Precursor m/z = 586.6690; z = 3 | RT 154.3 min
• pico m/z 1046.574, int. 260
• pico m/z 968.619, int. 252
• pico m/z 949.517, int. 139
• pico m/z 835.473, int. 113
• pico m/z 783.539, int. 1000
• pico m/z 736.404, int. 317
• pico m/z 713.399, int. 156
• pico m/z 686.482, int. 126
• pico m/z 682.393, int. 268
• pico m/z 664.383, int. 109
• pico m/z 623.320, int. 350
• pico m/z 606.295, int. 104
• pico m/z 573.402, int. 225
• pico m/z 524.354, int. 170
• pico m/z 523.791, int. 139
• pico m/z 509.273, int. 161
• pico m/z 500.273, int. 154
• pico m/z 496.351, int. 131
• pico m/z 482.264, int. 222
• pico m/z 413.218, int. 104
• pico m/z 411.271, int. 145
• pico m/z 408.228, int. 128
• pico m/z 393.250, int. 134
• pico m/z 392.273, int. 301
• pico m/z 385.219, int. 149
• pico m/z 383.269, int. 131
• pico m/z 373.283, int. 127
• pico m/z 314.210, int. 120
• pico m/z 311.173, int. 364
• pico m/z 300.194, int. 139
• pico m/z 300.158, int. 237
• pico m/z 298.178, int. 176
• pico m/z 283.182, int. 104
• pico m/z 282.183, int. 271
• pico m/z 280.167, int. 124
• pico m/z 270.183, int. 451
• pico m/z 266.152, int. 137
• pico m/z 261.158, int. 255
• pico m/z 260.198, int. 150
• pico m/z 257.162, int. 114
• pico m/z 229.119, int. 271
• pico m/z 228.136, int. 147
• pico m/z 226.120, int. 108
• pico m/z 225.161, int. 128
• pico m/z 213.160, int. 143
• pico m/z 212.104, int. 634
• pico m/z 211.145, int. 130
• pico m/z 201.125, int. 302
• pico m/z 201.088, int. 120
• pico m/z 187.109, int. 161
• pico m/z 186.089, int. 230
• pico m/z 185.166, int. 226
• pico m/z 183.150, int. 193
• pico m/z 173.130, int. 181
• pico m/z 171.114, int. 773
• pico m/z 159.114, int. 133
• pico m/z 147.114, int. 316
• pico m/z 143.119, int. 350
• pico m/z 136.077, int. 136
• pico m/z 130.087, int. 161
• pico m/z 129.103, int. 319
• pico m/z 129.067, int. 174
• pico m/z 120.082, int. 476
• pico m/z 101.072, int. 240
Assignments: 147.114 y1, 261.158 y2, 408.228 y3, 509.273 y4, 623.320 y5, 736.404 y6, 835.473 y7, 949.517 y8, 1046.574 y9, 523.791 y9 2+, 187.109 b2, 300.194 b3, 129.103 y1-H2O, 130.087 y1-NH3, 606.295 y5-NH3, 282.183 b3-H2O, 159.114 a2, 300.158 internal VEA, 311.173 internal PNV, 120.082 immonium F
Putative IDs:
1) VSLVEALPNVLNTFNK (99%)
Modified residues: none | Elemental formula: C80H132N20O24 | Intensity explained: 32% | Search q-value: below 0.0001 | From protein: NADH:ubiquinone reductase (non-electrogenic) (NDE1, Q5AEC9) | Species: Candida albicans | Residues whose order the peaks leave open: V1-S2, V4-L7

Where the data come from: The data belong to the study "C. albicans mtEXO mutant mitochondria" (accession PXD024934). Sample from Candida albicans. Sample conditions: material: isolated mitochondria; extract: FASP trypsin digest. The peptides result from digestion with trypsin. Instrument used: LTQ Orbitrap Elite. Fragmentation used: HCD.